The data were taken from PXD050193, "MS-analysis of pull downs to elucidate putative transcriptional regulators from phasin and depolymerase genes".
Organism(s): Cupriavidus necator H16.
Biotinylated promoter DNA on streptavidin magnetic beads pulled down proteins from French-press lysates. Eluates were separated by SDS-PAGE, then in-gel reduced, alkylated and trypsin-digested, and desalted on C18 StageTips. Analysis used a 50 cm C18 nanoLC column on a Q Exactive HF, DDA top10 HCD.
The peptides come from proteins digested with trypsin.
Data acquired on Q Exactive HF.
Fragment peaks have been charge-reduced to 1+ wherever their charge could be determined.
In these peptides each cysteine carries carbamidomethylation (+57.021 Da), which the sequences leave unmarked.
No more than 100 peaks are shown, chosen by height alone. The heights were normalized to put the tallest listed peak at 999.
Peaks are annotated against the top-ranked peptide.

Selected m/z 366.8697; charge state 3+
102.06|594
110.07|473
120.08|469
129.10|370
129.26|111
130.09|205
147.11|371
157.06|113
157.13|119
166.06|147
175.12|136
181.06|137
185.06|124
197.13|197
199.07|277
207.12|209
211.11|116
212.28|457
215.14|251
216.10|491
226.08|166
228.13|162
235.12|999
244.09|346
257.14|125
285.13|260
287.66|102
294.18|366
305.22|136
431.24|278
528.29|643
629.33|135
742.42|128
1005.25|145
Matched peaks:
- Imm-E, 102.06
- Imm-H, 110.07
- Imm-F, 120.08
- y1-H2O, 129.10
- y1-NH3, 130.09
- y1, 147.11
- b2-NH3, 211.11
- b2, 228.13
- y2, 294.18
- y3, 431.24
- y4, 528.29
- y5, 629.33
- y6, 742.42
Putative IDs:
1. INELTPHFK	99%
Elemental formula: C51H79N13O14
Precursor error: +0.3 ppm
Matched intensity: 46%
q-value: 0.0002
Protein: Small ribosomal subunit protein uS15 (rpsO, Q0KCT5)
Measured neutral mass: 1097.587 Da
Order taken from the database: I1-N2